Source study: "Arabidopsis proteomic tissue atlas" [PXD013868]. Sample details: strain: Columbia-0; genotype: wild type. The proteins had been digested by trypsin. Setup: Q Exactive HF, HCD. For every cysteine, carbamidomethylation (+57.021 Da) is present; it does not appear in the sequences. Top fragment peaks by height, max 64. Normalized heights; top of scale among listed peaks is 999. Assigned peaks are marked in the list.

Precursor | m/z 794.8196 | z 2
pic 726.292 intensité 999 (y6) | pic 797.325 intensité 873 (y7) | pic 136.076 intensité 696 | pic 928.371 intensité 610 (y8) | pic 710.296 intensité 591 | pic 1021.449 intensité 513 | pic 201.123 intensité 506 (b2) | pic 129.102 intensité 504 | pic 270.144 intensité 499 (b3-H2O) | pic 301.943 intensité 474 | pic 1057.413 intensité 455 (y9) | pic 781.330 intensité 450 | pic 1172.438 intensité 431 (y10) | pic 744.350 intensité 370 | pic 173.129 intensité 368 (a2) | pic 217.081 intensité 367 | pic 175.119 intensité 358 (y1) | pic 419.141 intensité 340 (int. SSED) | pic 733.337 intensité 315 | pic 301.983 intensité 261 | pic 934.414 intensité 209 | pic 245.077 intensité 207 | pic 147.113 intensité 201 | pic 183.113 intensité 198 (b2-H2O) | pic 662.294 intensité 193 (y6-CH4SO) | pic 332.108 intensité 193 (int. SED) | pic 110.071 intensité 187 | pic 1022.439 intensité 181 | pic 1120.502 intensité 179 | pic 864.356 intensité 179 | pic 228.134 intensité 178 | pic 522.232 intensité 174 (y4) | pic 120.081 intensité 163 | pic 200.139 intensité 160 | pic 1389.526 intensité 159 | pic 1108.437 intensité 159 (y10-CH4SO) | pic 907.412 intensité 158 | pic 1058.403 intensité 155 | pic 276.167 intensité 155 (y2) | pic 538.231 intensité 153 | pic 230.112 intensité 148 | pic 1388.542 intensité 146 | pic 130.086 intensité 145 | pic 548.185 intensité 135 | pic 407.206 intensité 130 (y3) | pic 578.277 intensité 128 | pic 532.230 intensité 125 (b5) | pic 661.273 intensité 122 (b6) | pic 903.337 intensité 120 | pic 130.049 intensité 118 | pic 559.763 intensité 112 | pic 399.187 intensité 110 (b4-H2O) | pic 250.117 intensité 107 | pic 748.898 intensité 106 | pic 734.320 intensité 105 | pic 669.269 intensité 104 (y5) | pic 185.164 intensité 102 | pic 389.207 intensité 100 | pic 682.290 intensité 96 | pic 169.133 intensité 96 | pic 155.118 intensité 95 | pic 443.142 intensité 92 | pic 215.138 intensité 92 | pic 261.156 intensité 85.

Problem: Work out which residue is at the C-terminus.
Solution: The residue is arginine (R).

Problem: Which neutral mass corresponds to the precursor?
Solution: Taking the proton mass 1.00728 off the m/z and then multiplying by 2 gives 1587.625 Da.

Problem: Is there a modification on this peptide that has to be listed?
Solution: Yes, this peptide carries oxidation on M10.

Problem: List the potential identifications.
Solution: ISSEDEMAGM[Oxidation]DMTR, good, 85% / ISSEDEM[Oxidation]AGMDMTR, speculative, 5%
Localization is not certain.